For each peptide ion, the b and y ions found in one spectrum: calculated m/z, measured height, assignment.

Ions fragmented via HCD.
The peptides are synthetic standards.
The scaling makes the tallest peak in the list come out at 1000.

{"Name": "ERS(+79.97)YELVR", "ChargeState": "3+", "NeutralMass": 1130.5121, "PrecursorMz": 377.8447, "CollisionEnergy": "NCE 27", "peak_list": [[175.119, 530, "y1"], [194.139, 70, "y3 2+"], [274.187, 810, "y2"], [286.151, 90, "b2"], [387.271, 1000, "y3"], [453.149, 20, "b3"], [516.314, 180, "y4"], [745.255, 30, "b5"]]}

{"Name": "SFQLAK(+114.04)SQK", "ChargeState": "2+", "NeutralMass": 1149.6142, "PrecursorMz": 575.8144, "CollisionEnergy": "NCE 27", "peak_list": [[147.113, 130, "y1"], [235.108, 350, "b2"], [275.171, 60, "y2"], [362.203, 310, "y3"], [363.166, 540, "b3"], [458.764, 290, "y7 2+"], [476.250, 200, "b4"], [532.298, 110, "y8 2+"], [604.341, 430, "y4"], [675.378, 1000, "y5"], [788.462, 990, "y6"], [916.521, 520, "y7"], [1004.516, 50, "b8"]]}

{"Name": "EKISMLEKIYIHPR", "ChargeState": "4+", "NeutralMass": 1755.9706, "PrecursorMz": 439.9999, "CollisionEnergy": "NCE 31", "peak_list": [[136.589, 20, "y2 2+"], [175.119, 280, "y1"], [205.119, 140, "y3 2+"], [258.145, 80, "b2"], [261.661, 30, "y4 2+"], [272.172, 1000, "y2"], [309.524, 50, "y7 3+"], [343.193, 70, "y5 2+"], [352.538, 20, "y8 3+"], [371.229, 140, "b3"], [390.233, 120, "y9 3+"], [399.735, 110, "y6 2+"], [409.231, 530, "y3"], [433.913, 90, "y10 3+"], [458.261, 20, "b4"], [462.924, 200, "y11 3+"], [463.782, 260, "y7 2+"], [500.618, 150, "y12 3+"], [522.315, 270, "y4"], [528.303, 250, "y8 2+"], [584.846, 260, "y9 2+"], [589.301, 50, "b5"], [618.339, 50, "b10 2+"], [650.366, 170, "y10 2+"], [685.378, 610, "y5"], [693.882, 360, "y11 2+"], [702.385, 100, "b6"], [798.462, 290, "y6"], [926.557, 70, "y7"], [1055.600, 30, "y8"], [1168.684, 20, "y9"]]}

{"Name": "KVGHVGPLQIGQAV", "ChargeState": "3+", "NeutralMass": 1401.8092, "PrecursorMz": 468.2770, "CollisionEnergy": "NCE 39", "peak_list": [[118.086, 840, "y1"], [189.123, 510, "y2"], [211.629, 10, "b4 2+"], [228.171, 40, "b2"], [285.192, 60, "b3"], [289.674, 80, "b6 2+"], [338.200, 210, "b7 2+"], [394.742, 510, "b8 2+"], [422.251, 210, "b4"], [458.772, 1000, "b9 2+"], [487.287, 50, "y5"], [515.314, 110, "b10 2+"], [521.319, 270, "b5"], [543.825, 60, "b11 2+"], [578.341, 250, "b6"], [607.854, 10, "b12 2+"], [675.394, 20, "b7"], [788.478, 380, "b8"], [916.536, 460, "b9"], [1029.620, 20, "b10"], [1086.642, 60, "b11"]]}

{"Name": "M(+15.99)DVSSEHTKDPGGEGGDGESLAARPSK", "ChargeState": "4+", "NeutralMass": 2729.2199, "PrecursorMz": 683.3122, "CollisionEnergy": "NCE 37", "peak_list": [[147.113, 50, "y1"], [234.145, 30, "y2"], [263.070, 340, "b2"], [315.190, 70, "y6 2+"], [331.198, 160, "y3"], [362.138, 250, "b3"], [371.732, 60, "y7 2+"], [415.248, 70, "y8 2+"], [449.170, 30, "b4"], [479.769, 10, "y9 2+"], [487.299, 90, "y4"], [508.280, 60, "y10 2+"], [528.925, 30, "y17 3+"], [536.202, 10, "b5"], [558.336, 410, "y5"], [565.794, 10, "y11 2+"], [573.740, 20, "b10 2+"], [594.304, 20, "y12 2+"], [622.815, 60, "y13 2+"], [629.373, 1000, "y6"], [679.288, 20, "b13 2+"], [687.336, 20, "y14 2+"], [715.847, 40, "y15 2+"], [742.457, 290, "y7"], [743.809, 20, "b14 2+"], [790.370, 20, "y24 3+"], [792.884, 260, "y17 2+"], [802.304, 20, "b7"], [829.489, 470, "y8"], [850.398, 30, "y18 2+"], [858.344, 30, "b17 2+"], [886.855, 20, "b18 2+"], [903.351, 30, "b8"], [914.445, 40, "y19 2+"], [951.376, 30, "b19 2+"], [958.532, 60, "y9"], [964.969, 20, "y20 2+"], [1015.553, 150, "y10"], [1033.499, 10, "y21 2+"], [1130.580, 30, "y11"], [1146.473, 30, "b10"], [1187.601, 30, "y12"], [1244.623, 80, "y13"], [1430.687, 20, "y15"], [1487.708, 10, "y16"], [1584.761, 10, "y17"]]}

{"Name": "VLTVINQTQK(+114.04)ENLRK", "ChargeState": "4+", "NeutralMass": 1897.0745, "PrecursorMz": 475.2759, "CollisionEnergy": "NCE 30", "peak_list": [[147.113, 100, "y1"], [213.160, 310, "b2"], [303.214, 40, "y2"], [314.207, 120, "b3"], [413.276, 70, "b4"], [451.264, 60, "y6 2+"], [515.294, 110, "y7 2+"], [530.341, 130, "y4"], [565.817, 420, "y8 2+"], [629.847, 230, "y9 2+"], [659.383, 140, "y5"], [686.868, 680, "y10 2+"], [743.410, 1000, "y11 2+"], [792.944, 130, "y12 2+"], [843.468, 40, "y13 2+"], [901.521, 110, "y6"], [1029.580, 60, "y7"], [1130.628, 60, "y8"]]}

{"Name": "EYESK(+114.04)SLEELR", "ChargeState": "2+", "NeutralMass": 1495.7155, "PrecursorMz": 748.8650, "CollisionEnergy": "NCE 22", "peak_list": [[175.119, 400, "y1"], [288.203, 270, "y2"], [293.113, 150, "b2"], [417.246, 390, "y3"], [422.156, 260, "b3"], [538.291, 360, "y8 2+"], [546.288, 210, "y4"], [602.812, 680, "y9 2+"], [659.372, 160, "y5"], [684.344, 310, "y10 2+"], [746.404, 1000, "y6"], [988.542, 180, "y7"], [1075.574, 730, "y8"], [1204.617, 320, "y9"], [1322.611, 150, "b10"]]}

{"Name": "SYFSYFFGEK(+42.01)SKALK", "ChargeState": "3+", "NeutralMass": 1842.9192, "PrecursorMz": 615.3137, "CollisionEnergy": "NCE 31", "peak_list": [[147.113, 160, "y1"], [251.103, 740, "b2"], [260.197, 110, "y2"], [331.234, 110, "y3"], [398.171, 340, "b3"], [451.769, 130, "y8 2+"], [459.329, 70, "y4"], [525.303, 380, "y9 2+"], [546.361, 150, "y5"], [598.837, 560, "y10 2+"], [680.369, 490, "y11 2+"], [716.466, 190, "y6"], [723.885, 680, "y12 2+"], [797.419, 1000, "y13 2+"], [845.509, 110, "y7"], [902.531, 890, "y8"], [1049.599, 810, "y9"], [1196.667, 400, "y10"], [1359.731, 80, "y11"]]}

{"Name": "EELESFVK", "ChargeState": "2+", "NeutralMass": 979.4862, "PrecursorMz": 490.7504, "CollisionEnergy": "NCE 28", "peak_list": [[147.113, 370, "y1"], [246.181, 220, "y2"], [259.092, 190, "b2"], [361.708, 250, "y6 2+"], [393.250, 150, "y3"], [480.282, 990, "y4"], [609.324, 1000, "y5"], [722.408, 880, "y6"], [851.451, 50, "y7"]]}

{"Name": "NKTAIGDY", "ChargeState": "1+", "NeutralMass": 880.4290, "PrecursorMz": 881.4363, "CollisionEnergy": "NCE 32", "peak_list": [[182.081, 160, "y1"], [243.145, 1000, "b2"], [344.193, 450, "b3"], [354.130, 130, "y3"], [415.230, 880, "b4"], [467.214, 170, "y4"], [528.314, 920, "b5"], [639.298, 210, "y6"], [700.362, 290, "b7"], [767.393, 210, "y7"]]}

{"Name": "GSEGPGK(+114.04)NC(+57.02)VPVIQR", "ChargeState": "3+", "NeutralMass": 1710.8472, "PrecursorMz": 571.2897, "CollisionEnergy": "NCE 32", "peak_list": [[145.061, 40, "b2"], [175.119, 60, "y1"], [274.103, 10, "b3"], [303.178, 30, "y2"], [306.695, 110, "y5 2+"], [331.125, 20, "b4"], [364.172, 20, "b7 2+"], [416.262, 80, "y3"], [501.209, 20, "b9 2+"], [515.330, 50, "y4"], [612.383, 1000, "y5"], [691.372, 40, "y11 2+"], [711.451, 30, "y6"], [719.883, 30, "y12 2+"], [727.337, 20, "b7"], [769.375, 10, "b14 2+"], [841.380, 20, "b8"], [871.482, 10, "y7"], [985.525, 30, "y8"], [1001.411, 20, "b9"], [1100.479, 20, "b10"]]}